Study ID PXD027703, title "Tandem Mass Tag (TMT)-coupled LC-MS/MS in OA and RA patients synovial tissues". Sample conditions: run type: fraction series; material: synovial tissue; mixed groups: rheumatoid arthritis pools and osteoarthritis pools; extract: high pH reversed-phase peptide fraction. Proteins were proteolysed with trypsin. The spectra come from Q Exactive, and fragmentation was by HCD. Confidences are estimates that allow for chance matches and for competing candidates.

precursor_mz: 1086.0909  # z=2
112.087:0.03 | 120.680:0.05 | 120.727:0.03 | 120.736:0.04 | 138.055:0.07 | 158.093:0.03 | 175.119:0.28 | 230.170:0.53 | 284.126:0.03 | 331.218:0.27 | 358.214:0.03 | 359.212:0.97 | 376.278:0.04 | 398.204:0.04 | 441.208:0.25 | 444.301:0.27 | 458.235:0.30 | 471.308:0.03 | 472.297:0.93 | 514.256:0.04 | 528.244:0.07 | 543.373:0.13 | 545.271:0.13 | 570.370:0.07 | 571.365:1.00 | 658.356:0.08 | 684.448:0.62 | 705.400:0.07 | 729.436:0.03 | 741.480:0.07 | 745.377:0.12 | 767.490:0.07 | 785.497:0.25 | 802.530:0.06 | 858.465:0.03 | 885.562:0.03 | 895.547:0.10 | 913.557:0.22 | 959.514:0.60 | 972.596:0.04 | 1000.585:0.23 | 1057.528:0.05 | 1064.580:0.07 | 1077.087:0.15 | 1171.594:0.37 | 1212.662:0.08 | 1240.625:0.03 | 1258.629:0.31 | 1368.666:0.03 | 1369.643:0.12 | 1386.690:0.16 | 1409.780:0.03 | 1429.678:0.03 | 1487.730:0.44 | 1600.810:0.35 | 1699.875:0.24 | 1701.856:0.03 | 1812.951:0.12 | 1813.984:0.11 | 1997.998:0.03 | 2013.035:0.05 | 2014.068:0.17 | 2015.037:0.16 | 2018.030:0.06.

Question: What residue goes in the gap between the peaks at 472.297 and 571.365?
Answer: The difference is 99.068, which corresponds to valine (V), residue mass 99.068.

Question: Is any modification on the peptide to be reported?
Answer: Yes, namely a TMT 6/10/11-plex tag on the N-terminus.

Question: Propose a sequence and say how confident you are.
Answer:
1. (tmt)-EIVMTQSPPTLSLSPGER (0.90)

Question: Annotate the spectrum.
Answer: 175.119 y1, 458.235 y4, 545.271 y5, 658.356 y6, 745.377 y7, 858.465 y8, 959.514 y9, 1600.810 y15, 1699.875 y16, 1812.951 y17, 359.212 b1, 472.297 b2, 571.365 b3, 1212.662 b9, 158.093 y1-NH3, 441.208 y4-NH3, 528.244 y5-NH3, 331.218 a1, 444.301 a2, 543.373 a3, 1077.087 precursor-H2O++, 284.126 PGE internal, 112.087 immonium R-NH3, 230.170 cleaved tag

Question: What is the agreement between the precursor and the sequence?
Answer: The calculated m/z is 1086.0826, so the error is +7.6 ppm.